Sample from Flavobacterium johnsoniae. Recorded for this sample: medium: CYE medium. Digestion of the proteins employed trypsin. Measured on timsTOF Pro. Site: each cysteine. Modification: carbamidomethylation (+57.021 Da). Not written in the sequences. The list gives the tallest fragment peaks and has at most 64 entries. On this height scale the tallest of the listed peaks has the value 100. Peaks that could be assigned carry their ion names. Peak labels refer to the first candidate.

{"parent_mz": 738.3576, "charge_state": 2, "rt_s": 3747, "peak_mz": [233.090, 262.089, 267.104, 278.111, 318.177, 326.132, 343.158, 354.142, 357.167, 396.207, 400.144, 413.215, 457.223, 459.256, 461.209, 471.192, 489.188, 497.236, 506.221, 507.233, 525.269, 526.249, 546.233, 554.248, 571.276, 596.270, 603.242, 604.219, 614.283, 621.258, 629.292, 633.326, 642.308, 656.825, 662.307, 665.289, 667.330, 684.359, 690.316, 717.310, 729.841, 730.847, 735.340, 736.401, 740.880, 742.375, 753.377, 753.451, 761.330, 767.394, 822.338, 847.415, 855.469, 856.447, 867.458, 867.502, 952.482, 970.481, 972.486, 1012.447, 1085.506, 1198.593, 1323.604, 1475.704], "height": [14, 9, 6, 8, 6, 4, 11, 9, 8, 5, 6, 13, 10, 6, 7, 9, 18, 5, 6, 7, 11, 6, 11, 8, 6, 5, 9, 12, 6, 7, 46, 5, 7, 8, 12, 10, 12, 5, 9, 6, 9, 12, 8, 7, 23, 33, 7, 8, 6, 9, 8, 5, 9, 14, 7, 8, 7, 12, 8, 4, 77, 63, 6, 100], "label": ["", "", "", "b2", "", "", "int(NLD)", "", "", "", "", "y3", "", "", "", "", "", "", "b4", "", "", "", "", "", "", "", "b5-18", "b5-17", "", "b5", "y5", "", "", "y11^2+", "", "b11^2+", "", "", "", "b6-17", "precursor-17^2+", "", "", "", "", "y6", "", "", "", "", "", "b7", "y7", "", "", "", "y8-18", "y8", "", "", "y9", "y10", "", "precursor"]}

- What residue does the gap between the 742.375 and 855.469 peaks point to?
  That is a gap of 113.094, so it matches leucine or isoleucine (L/I) (residue mass 113.084).

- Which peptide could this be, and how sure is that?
  YNLDDLLTDEHK (0.99)

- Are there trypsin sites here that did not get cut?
  No, none.

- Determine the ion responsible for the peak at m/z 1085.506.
  m/z: 1085.506 | Ion: y9 | Description: the last 9 residues (DDLLTDEHK), charge 1+

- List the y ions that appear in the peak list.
  y3, y5, y6, y7, y8, y9, y10 and y11.

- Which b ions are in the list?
  b2, b4, b5, b7 and b11.